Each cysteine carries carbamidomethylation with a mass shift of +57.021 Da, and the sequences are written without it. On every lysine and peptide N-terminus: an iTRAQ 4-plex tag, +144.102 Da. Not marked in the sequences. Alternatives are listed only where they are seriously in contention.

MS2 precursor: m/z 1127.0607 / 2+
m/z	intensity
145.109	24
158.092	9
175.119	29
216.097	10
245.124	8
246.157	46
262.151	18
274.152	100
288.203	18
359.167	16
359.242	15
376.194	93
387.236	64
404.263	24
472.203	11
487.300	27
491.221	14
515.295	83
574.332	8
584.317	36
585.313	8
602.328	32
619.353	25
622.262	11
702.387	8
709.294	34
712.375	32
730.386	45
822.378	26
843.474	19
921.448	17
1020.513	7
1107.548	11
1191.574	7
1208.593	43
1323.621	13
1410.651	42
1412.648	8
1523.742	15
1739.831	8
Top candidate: ELQSQISDTSVVLSMDNSR (confidence 0.99)
Chemical formula: C89[13C]3H157N26[15N]O36S
Precursor error: -0.3 ppm
Backbone bonds with an ion: 18 of 18
Order taken from the database: none
Fragment matches: 175.119 [y1], 262.151 [y2], 376.194 [y3], 491.221 [y4], 622.262 [y5], 709.294 [y6], 822.378 [y7], 921.448 [y8], 1020.513 [y9], 1107.548 [y10], 1208.593 [y11], 1323.621 [y12], 1410.651 [y13], 1523.742 [y14], 274.152 [b1], 387.236 [b2], 515.295 [b3], 602.328 [b4], 730.386 [b5], 843.474 [b6], 158.092 [y1-NH3], 245.124 [y2-NH3], 359.167 [y3-NH3], 1191.574 [y11-NH3], 584.317 [b4-H2O], 712.375 [b5-H2O], 246.157 [a1], 359.242 [a2], 487.300 [a3], 574.332 [a4], 702.387 [a5], 216.097 [int(QS)], 145.109 [intact tag]

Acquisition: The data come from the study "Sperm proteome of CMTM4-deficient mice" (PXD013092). The sample originates from Mus musculus. Conditions of this sample: material: sperm; itraq mix: Cmtm4 knockout and wild type. Enzymatic digestion was performed using trypsin. Data were collected on Q Exactive.